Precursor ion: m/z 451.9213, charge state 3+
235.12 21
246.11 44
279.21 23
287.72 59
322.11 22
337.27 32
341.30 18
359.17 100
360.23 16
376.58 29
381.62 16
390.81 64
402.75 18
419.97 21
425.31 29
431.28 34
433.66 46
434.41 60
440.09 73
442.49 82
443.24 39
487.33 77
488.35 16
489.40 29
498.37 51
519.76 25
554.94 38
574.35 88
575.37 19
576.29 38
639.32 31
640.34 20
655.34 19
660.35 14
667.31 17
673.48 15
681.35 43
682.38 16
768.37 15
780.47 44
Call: LTHSLEVSQIAR - high
Formula: C58H100N18O19
Calculated monoisotopic mass: 1352.7412 Da
Intensity explained: 59%
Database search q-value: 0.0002
Measured neutral mass: 1352.742 Da
Order not shown by the fragments: L1-E6, A11-R12
Peak annotations: [(246.11, "y(2)"), (287.72, "y(5)^2+"), (337.27, "y(6)^2+"), (341.30, "b(6)^2+ or y(3)-18"), (359.17, "y(3)"), (360.23, "y(3) 13C"), (390.81, "b(7)^2+"), (425.31, "b(8)-18^2+"), (434.41, "b(8)^2+"), (487.33, "y(4)"), (488.35, "y(4) 13C"), (489.40, "b(9)-18^2+"), (498.37, "b(9)^2+"), (554.94, "b(10)^2+"), (574.35, "y(5)"), (575.37, "y(5) 13C"), (673.48, "y(6)"), (681.35, "b(6)"), (682.38, "b(6) 13C"), (780.47, "b(7)")]

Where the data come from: Recorded for this sample: run type: fraction series; organism: Methanosaeta and Candidatus Velamenicoccus archaeovorus (enrichment culture); material: cells; medium: methanogenic medium with limonene as carbon source; extract: 10 000 S pellet (10kS cells); fraction: gel slice 02. Proteolysis was carried out with trypsin. Fragment spectra were generated by CID and measured on LTQ Orbitrap Velos. Fragment tolerance: 0.5 m/z.